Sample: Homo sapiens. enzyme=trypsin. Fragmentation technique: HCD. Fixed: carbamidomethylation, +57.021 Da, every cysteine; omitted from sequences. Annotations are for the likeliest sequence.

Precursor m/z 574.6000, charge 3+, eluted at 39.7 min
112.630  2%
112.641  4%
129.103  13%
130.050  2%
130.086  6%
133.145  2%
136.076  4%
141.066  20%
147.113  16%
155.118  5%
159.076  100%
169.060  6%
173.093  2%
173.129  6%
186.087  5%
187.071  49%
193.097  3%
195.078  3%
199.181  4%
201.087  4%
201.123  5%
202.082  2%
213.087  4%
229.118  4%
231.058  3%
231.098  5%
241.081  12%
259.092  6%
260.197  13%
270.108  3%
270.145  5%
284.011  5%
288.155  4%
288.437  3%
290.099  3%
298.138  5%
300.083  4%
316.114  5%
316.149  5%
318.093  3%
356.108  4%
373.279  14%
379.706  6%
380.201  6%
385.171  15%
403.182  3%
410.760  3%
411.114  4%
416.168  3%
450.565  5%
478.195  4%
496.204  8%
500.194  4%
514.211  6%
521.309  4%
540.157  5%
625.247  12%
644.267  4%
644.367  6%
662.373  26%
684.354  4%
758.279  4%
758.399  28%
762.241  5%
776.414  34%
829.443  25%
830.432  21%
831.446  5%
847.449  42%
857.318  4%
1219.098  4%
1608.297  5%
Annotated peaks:
147.113,y1+ +K
260.197,y2+ +L
373.279,y3+ +L
662.373,y6+ +SSD
776.414,y7+ +N
847.449,y8+ +A
187.071,b2+ +DA
316.114,b3+ +E
762.241,b7+
129.103,y1-H2O+
130.086,y1-NH3+
644.367,y6-H2O+
758.399,y7-H2O+
379.706,y7-H2O++
380.201,y7-NH3++
829.443,y8-H2O+
830.432,y8-NH3+
169.060,b2-H2O+
857.318,b8-H2O+
159.076,a2+
173.093,AE-CO internal
173.129,SL-CO internal
186.087,AN internal
201.087,AE internal
201.123,SL internal
202.082,NS internal
229.118,DL internal
231.098,EE-CO internal
241.081,EE-H2O internal
259.092,EE internal
290.099,SSD internal
298.138,DSL-H2O internal
300.083,DDS-H2O internal
316.149,DSL internal
318.093,DDS internal
403.182,SSDL internal
Matches:
* DAEEDDSLANSSDLLK (probable)
Chemical formula: C69H112N18O33
Calculated monoisotopic mass: 1720.7639 Da
Bonds covered: 9 of 15
Protein: Proenkephalin-A (PENK, P01210)
Location: 143-158
Protein's organism: Homo sapiens
Neutral mass: 1720.778 Da
Order taken from the database: D1-A2, E4-S7, S11-D13